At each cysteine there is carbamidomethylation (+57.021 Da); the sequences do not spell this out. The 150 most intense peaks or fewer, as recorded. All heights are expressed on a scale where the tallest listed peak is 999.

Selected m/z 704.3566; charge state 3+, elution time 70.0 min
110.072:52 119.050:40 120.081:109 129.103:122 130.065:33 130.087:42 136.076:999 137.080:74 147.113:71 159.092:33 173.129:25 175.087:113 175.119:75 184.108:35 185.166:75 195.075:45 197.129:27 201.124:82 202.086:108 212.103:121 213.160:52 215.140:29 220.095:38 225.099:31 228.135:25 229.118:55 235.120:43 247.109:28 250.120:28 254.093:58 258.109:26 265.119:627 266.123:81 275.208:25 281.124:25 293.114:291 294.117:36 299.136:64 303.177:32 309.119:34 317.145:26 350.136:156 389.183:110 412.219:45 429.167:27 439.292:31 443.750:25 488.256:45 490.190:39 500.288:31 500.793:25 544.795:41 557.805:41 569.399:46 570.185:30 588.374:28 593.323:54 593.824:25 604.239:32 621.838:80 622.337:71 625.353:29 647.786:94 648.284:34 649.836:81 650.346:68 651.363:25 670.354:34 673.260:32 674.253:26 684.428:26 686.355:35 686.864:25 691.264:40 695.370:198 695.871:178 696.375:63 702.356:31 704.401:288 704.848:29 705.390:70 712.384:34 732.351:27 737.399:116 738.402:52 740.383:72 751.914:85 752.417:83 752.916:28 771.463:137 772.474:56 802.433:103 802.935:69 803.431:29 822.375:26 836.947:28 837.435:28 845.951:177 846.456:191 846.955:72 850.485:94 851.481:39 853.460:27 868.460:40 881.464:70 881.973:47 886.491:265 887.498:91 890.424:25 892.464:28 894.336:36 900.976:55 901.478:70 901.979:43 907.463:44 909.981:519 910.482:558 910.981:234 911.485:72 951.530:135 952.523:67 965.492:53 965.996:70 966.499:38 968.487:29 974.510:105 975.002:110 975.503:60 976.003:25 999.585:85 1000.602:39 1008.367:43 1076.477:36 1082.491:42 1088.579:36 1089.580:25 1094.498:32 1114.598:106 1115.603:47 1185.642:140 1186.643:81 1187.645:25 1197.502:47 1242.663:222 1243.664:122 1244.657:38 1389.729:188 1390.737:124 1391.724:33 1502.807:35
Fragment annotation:
y1	175.119
y2	303.177
y6	737.399
y7	850.485
y8	951.530
y9	1088.579
y9 2+	544.795
y10	1185.642
y10 2+	593.323
y11	1242.663
y11 2+	621.838
y12	1389.729
y12 2+	695.370
y13	1502.807
y13 2+	751.914
y14 2+	802.433
y15 2+	845.951
y16 2+	881.464
y17 2+	909.981
y18 2+	974.510
b2	293.114
b3	350.136
y12-H2O 2+	686.355
y15-H2O 2+	836.947
y15-NH3 2+	837.435
y17-H2O 2+	900.976
y17-NH3 2+	901.478
y18-H2O 2+	965.492
y18-NH3 2+	965.996
b5-H2O	490.190
a2	265.119
internal LS-CO	173.129
internal TI-H2O	197.129
internal LS	201.124
internal TI	215.140
internal PH	235.120
internal EGA	258.109
internal GAST	317.145
H immonium	110.072
F immonium	120.081
Y immonium	136.076
Y immonium isotope	137.080
a2 isotope	266.123
b2 isotope	294.117
y10 2+ isotope	593.824
y11 2+ isotope	622.337
y12 2+ isotope	695.871
y12 2+ 2nd isotope	696.375
y6 isotope	738.402
y13 2+ isotope	752.417
y13 2+ 2nd isotope	752.916
y14 2+ isotope	802.935
y14 2+ 2nd isotope	803.431
y15 2+ isotope	846.456
y15 2+ 2nd isotope	846.955
y7 isotope	851.481
y16 2+ isotope	881.973
y17-NH3 2+ isotope	901.979
y17 2+ isotope	910.482
y17 2+ 2nd isotope	910.981
y17 2+ 3rd isotope	911.485
y18-NH3 2+ isotope	966.499
y9 isotope	1089.580
y10 isotope	1186.643
y10 2nd isotope	1187.645
y11 isotope	1243.664
y11 2nd isotope	1244.657
y12 isotope	1390.737
Peptide call: YEGASTIFGPHTLSAYIQR
Estimated confidence: secure, 99%
Modifications: none
Bonds covered: 15 of 18
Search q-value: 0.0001
Measured neutral mass: 2110.048 Da
Stretches of unproven order: S14-I17

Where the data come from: The sample under study is from Danio rerio. Recorded for this sample: material: gastrointestinal tract. Digestion protease: trypsin. Instrument and fragmentation method: Q Exactive HF, HCD.